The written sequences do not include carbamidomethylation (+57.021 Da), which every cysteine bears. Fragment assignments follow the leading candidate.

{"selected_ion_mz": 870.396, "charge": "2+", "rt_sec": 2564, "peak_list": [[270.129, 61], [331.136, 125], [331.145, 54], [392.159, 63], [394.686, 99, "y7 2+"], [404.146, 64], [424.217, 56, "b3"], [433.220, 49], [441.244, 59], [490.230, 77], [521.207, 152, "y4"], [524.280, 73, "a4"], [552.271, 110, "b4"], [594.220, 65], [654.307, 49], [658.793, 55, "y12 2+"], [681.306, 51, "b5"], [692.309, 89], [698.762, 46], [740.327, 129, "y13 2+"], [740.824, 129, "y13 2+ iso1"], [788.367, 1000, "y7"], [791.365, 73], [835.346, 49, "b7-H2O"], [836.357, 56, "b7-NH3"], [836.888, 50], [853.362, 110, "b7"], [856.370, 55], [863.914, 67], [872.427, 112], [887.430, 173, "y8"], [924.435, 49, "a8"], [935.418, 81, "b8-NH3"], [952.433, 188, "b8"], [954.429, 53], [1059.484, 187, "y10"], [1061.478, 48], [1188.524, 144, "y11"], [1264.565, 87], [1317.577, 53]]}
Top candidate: FLYQEGDVPGIECGR
How sure: 99%
Modified residues: only the fixed ones
Formula: C76H114N20O25S
Calculated mass: 1738.7985 Da

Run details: Recorded for this sample: organism: Macaca fascicularis; material: sperm. Enzyme used for proteolysis: trypsin. Recorded on timsTOF Pro.